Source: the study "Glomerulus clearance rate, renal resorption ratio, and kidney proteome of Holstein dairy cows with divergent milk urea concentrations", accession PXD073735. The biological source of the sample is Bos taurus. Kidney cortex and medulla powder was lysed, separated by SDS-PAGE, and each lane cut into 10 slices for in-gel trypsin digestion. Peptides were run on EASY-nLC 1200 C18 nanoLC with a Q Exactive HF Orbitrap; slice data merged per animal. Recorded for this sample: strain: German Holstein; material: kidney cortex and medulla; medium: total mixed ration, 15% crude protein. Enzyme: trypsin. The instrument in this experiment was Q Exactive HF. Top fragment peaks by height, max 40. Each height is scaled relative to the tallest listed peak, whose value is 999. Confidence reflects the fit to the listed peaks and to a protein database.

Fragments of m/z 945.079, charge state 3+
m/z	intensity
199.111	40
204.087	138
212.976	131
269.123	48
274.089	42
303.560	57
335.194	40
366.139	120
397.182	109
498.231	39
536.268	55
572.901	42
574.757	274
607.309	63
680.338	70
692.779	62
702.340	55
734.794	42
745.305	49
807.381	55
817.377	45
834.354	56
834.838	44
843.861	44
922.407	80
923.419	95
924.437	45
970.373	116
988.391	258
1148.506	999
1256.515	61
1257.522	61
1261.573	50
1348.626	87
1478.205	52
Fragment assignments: 335.19 = y3; 536.27 = y6; 607.31 = y7; 807.38 = y9; 922.41 = y10; 1148.51 = y12; 574.76 = y12²⁺; 1261.57 = y13; 1348.63 = y14; 923.42 = y19²⁺; 745.31 = b7; 988.39 = b10; 1256.52 = b13; 692.78 = b14²⁺; 970.37 = b10-H2O; 734.79 = b15-NH3²⁺; 834.35 = b17-H2O²⁺; 834.84 = b17-NH3²⁺; 269.12 = PGN internal; 397.18 = PGNQ internal; 498.23 = PGNQT internal; 1257.52 = b13 iso1
Rank 1: EDEKGDAAGDPGNQTSIPEDAEASGGSTK (prob. 90%)
Mods: none
Molecular formula: C112H177N33O53
Intensity explained: 76%
Cleavages seen: 12 of 28
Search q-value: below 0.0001
Taxon: Bos taurus
Neutral mass: 2832.215 Da